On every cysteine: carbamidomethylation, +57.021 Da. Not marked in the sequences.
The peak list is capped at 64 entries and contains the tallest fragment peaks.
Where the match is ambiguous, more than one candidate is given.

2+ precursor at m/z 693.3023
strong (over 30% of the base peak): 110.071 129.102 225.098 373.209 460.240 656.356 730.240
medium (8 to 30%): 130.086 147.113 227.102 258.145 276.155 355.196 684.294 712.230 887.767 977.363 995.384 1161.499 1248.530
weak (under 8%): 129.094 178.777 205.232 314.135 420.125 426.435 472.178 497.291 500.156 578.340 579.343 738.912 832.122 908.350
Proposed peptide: HSCN(+0.98)TEPVSPEK
P(correct): 0.99
Modified residues: deamidation on N4; Mass error: -2.1 ppm; Share of listed intensity explained: 86%; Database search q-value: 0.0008; From protein: Alpha-2-HS-glycoprotein 1 (ahsg1, A0A1S3KKE9); Residues: 133-144; Species: Salmo salar; Order taken from the database: C3-N4, T5-E6, P7-V8
Peak identities: 147.113 (y1), 276.155 (y2), 373.209 (y3), 460.240 (y4), 656.356 (y6), 1161.499 (y10), 1248.530 (y11), 225.098 (b2), 500.156 (b4), 730.240 (b6), 129.102 (y1-H2O), 130.086 (y1-NH3), 258.145 (y2-H2O), 355.196 (y3-H2O), 712.230 (b6-H2O), 908.350 (b8-H2O), 995.384 (b9-H2O), 684.294 (p-H2O^2+), 227.102 (EP internal), 314.135 (SPE internal), 110.071 (imm. H)

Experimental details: This sample is of Salmo salar origin. Conditions of this sample: material: blood serum. Digestion protease: trypsin. Spectra were acquired by HCD fragmentation; the instrument was Q Exactive.